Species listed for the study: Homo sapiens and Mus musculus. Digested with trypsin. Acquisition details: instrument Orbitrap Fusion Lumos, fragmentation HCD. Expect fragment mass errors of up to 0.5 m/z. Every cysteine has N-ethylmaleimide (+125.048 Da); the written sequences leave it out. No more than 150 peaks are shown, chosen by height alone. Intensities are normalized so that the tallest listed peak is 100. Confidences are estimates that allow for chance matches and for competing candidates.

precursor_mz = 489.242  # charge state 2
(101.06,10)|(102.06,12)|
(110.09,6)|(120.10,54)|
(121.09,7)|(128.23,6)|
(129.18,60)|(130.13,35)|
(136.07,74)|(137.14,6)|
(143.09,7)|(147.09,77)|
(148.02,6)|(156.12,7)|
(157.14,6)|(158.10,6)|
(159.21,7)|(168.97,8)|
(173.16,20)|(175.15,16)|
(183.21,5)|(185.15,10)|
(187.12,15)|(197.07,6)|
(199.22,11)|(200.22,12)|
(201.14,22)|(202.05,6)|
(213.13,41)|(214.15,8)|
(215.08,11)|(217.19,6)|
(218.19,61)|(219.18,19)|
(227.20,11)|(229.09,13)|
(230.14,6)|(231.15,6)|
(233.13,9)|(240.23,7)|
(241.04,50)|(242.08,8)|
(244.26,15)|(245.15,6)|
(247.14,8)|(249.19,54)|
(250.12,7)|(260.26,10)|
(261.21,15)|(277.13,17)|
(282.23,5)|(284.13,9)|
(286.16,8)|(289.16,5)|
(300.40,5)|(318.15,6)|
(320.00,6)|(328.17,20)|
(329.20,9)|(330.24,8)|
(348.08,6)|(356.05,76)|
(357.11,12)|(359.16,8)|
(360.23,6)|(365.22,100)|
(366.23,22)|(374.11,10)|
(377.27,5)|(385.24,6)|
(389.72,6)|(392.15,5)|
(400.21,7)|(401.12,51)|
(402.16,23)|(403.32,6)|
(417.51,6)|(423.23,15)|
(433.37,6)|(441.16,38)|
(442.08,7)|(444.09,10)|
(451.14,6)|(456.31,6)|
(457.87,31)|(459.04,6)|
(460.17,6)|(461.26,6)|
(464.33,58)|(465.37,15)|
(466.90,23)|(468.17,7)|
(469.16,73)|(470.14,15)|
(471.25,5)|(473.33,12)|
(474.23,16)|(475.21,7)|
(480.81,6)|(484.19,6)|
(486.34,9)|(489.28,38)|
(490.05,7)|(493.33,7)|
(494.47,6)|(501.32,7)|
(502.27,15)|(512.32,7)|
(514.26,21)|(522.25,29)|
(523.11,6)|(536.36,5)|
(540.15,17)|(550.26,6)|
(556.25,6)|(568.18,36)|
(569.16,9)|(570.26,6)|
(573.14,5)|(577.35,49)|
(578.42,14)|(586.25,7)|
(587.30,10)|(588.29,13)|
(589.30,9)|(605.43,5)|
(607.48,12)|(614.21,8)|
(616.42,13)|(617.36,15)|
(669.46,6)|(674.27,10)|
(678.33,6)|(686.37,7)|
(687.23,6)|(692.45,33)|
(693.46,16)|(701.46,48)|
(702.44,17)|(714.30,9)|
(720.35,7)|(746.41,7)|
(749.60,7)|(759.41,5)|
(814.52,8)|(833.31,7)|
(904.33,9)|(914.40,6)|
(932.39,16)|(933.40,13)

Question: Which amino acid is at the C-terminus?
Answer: Residue: lysine (K).

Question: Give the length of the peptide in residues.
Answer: 8 residues in total.

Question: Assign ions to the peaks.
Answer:
147.09,y1
218.19,y2
365.22,y3
464.33,y4
577.35,y5
692.45,y6
286.16,b2
401.12,b3
514.26,b4
129.18,y1-18
201.14,a1 or y2-17
120.10,imm. F
366.23,y3 iso1
465.37,y4 iso1
578.42,y5 iso1
693.46,y6 iso1

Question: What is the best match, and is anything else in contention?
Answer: CGDLVFAK (99%)

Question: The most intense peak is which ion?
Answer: You are looking at y3 at m/z 365.22, which corresponds to the last 3 residues (FAK), charge 1+.

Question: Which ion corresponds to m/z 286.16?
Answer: m/z 286.16: b2, the first 2 residues (CG), charge 1+.

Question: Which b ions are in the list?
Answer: b2, b3 and b4.

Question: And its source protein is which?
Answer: Hepatoma-derived growth factor (HDGF, P51858, Homo sapiens), residues 12 to 19; the same sequence is also encoded elsewhere (other genes: 1).